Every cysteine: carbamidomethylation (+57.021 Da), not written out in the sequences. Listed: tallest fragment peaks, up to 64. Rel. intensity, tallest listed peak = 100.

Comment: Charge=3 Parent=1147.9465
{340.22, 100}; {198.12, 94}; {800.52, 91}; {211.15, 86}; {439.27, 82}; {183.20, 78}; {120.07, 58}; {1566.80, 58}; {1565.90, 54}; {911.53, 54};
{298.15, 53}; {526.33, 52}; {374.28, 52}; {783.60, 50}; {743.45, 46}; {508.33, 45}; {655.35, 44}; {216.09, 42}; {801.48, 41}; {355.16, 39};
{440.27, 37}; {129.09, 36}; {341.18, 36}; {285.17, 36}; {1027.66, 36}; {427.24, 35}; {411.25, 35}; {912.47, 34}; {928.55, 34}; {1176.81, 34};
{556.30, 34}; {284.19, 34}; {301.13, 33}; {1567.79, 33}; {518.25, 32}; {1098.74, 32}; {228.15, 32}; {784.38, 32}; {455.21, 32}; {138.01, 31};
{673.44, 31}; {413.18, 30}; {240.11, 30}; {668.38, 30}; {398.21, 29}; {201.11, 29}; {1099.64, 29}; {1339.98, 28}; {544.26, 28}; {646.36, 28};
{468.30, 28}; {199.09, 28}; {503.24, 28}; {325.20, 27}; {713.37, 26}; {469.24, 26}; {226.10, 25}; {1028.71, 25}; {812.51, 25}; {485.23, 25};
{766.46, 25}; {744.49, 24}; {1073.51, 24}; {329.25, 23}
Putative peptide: GSALSGASSPLYPLEVSFLPEAGLAVQGPKGSLNK
Match confidence: 90%
Other contenders: none close
Mods: none
Calculated monoisotopic mass: 3440.8191 Da
Precursor mass error: -0.4 ppm
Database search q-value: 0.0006
Protein: Nascent polypeptide-associated complex subunit alpha, muscle-specific form (Naca, P70670)
Residues: 710-744
Species: Mus musculus
Measured neutral mass: 3440.818 Da
Residues the ladder does not order: G1-A3, S5-A7, S8-L19, P20-E21, A22-L24, V26-Q27, G31-S32, L33-K35
Matched peaks: {"120.07": "imm F", "129.09": "y1-H2O", "198.12": "b3-H2O", "216.09": "b3", "329.25": "b4", "374.28": "y3", "398.21": "b5-H2O", "455.21": "b6-H2O", "518.25": "y5", "526.33": "b7-H2O", "544.26": "b7", "646.36": "y6", "743.45": "y7", "744.49": "y7 isotope", "783.60": "y16²⁺", "800.52": "y8", "801.48": "y8 isotope", "928.55": "y9 or b11", "1027.66": "y10", "1028.71": "y10 isotope", "1073.51": "b12-H2O", "1098.74": "y11", "1099.64": "y11 isotope", "1339.98": "y14", "1565.90": "y16", "1566.80": "y16 isotope"}

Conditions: Sample: Mus musculus. The study asks how the C-terminal domain of the transcriptional coactivator PGC-1α binds RNA and assembles protein complexes in muscle cells. Recombinant His-tagged PGC-1α CTD was used to pull down interacting proteins from C2C12 myotube nuclear extracts, with or without RNase treatment, against no-bait controls; TMT proteomics was also performed. The digest was prepared with trypsin. Fragment tolerance: 0.5 m/z.